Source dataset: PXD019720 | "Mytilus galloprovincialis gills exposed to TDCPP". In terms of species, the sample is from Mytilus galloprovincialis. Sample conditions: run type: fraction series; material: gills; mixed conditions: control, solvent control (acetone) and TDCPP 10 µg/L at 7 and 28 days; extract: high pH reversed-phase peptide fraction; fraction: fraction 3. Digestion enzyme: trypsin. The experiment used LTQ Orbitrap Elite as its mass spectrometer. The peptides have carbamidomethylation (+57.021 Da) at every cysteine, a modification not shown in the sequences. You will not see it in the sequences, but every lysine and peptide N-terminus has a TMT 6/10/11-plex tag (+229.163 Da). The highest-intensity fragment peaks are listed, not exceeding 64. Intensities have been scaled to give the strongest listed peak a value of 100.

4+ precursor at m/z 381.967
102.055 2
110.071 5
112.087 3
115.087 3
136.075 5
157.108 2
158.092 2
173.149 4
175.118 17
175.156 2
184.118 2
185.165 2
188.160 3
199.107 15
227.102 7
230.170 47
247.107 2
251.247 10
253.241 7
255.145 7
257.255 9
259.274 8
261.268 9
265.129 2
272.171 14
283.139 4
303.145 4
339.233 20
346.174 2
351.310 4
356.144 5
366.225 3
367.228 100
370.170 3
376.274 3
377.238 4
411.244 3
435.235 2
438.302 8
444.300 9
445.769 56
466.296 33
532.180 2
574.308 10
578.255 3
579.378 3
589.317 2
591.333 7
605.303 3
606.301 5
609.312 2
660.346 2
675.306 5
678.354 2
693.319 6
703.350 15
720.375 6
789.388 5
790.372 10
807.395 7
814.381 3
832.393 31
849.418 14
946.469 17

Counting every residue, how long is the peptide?
The peptide has 10 residues.

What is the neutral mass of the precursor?
1523.839 Da. Working: subtract the proton mass 1.00728 from the m/z, then multiply by 4.

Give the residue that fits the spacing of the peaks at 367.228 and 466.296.
A gap of 99.068 fits valine (V), residue mass 99.068.

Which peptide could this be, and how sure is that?
HVLPEEYRPR [99%]

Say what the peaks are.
{"immonium E": 102.055, "immonium H": 110.071, "immonium R-NH3": 112.087, "immonium Y": 136.075, "y1-H2O": 157.108, "y1-NH3": 158.092, "y1": 175.118, "b1²⁺": 184.118, "int(PE-CO)": 199.107, "int(PE)": 227.102, "intact tag": 230.170, "y2-NH3": 255.145, "y2": 272.171, "a1": 339.233, "int(PEE)": 356.144, "b1": 367.228, "y3-NH3": 411.244, "a2": 438.302, "b2": 466.296, "y4-NH3": 574.308, "int(EEYR)": 578.255, "b3": 579.378, "y4": 591.333, "int(PEEYR)": 675.306, "y5-NH3": 703.350, "y5": 720.375, "y6-NH3": 832.393, "y6": 849.418, "y7": 946.469}

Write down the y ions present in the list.
y1, y2, y4, y5, y6 and y7.

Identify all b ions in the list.
b1, b2 and b3.